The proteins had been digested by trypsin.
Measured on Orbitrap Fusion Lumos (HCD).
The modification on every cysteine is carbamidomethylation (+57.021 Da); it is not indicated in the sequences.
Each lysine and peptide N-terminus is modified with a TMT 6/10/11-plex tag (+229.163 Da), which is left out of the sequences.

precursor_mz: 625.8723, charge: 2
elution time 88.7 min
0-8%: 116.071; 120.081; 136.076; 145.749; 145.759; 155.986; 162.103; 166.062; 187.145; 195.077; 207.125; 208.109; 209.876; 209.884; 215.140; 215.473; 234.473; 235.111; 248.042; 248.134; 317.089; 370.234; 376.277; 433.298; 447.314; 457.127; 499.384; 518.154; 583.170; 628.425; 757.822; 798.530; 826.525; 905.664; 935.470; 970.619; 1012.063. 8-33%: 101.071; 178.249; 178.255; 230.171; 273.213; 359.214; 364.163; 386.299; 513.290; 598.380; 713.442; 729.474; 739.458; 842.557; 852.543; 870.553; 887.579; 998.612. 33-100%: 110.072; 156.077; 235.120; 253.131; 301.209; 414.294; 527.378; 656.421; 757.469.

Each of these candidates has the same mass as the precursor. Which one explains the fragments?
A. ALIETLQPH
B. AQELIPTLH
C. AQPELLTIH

Candidate A.

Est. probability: 99%
Ions assigned:
156.077: y1
656.421: b4
235.120: y2-H2O
757.469: b5
253.131: y2
414.294: b2
527.378: b3
110.072: immonium H
301.209: b1
739.458: b5-H2O
230.171: cleaved tag
870.553: b6
998.612: b7
729.474: a5
364.163: y3-NH3
852.543: b6-H2O
386.299: a2
842.557: a6
273.213: a1
101.071: immonium Q
499.384: a3
628.425: a4
970.619: a7
187.145: internal-TL-CO
215.140: internal-TL